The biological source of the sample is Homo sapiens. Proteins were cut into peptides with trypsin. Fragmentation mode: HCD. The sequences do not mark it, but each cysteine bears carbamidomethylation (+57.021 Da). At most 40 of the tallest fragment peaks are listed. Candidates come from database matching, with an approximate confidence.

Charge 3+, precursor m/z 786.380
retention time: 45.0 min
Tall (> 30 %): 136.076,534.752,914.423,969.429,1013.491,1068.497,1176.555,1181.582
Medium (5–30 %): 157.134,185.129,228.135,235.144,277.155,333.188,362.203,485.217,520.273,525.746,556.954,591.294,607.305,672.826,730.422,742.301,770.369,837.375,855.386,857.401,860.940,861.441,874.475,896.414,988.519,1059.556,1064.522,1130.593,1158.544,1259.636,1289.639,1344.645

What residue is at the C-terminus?
It is lysine (K).

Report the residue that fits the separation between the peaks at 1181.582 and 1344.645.
Gap 163.063: tyrosine (Y), residue mass 163.063.

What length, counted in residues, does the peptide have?
Peptide length = 22 residues.

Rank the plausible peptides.
THTGEESLNVIYVGSYSGTSQK (confidence 99%)

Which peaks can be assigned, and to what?
y3	362.203
y5	520.273
y6	607.305
y7	770.369
y8	857.401
y9	914.423
y10	1013.491
y11	1176.555
y12	1289.639
b7	742.301
b8	855.386
b9	969.429
b9(2+)	485.217
b10	1068.497
b10(2+)	534.752
b11	1181.582
b11(2+)	591.294
b12	1344.645
b12(2+)	672.826
y9-H2O	896.414
y11-H2O	1158.544
b8-H2O	837.375
b10-H2O(2+)	525.746
int(LN)	228.135
int(IY)	277.155
immonium Y	136.076

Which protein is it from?
Zinc finger protein 62 homolog (ZFP62, Q8NB50), residues 861 to 882.

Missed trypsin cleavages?
None.

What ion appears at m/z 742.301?
m/z 742.301 represents b7, namely the first 7 residues (THTGEES), charge 1+.